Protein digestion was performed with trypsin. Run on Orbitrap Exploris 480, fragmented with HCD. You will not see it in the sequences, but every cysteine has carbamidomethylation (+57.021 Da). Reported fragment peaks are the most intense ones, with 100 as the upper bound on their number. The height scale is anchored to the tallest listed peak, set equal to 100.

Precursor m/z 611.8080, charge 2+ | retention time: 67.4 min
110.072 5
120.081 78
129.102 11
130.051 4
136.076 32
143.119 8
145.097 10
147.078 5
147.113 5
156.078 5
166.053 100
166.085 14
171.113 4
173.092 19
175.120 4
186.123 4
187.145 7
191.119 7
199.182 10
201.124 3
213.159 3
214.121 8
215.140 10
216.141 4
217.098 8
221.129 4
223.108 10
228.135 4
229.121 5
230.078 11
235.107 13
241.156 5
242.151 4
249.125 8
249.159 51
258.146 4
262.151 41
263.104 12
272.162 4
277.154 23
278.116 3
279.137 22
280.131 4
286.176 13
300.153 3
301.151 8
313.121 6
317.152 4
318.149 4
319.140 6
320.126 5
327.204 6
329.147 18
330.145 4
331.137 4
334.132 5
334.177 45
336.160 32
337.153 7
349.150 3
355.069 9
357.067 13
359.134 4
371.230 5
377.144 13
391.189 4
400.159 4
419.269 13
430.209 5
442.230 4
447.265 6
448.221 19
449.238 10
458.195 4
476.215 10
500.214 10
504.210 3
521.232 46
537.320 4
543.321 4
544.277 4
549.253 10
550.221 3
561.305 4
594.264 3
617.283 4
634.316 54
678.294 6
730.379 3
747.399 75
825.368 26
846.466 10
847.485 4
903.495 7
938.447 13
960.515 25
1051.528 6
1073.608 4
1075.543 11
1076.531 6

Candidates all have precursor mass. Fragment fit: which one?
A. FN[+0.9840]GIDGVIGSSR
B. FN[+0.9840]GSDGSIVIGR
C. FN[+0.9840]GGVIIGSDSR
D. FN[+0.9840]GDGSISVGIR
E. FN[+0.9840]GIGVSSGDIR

Selected: C, FN[+0.9840]GGVIIGSDSR. Matched b and y fragment ions: 7 for A, 6 for B, 13 for C, 6 for D and 7 for E.

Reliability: firm, 99%
Matched peaks: {"imm F": 120.081, "y1": 175.120, "int(GGV)": 214.121, "int(N[+0.9840]GG)": 230.078, "a2": 235.107, "int(IGS)": 258.146, "y2": 262.151, "b2": 263.104, "b3": 320.126, "int(GGVI)": 327.204, "int(N[+0.9840]GGV)": 329.147, "a4": 349.150, "b4-H2O": 359.134, "int(IIGS)": 371.230, "b4": 377.144, "a5": 448.221, "b5": 476.215, "y5-NH3": 504.210, "y5": 521.232, "y6-NH3": 617.283, "y6": 634.316, "y7-NH3": 730.379, "y7": 747.399, "y8": 846.466, "y9": 903.495, "y10": 960.515, "y11": 1075.543}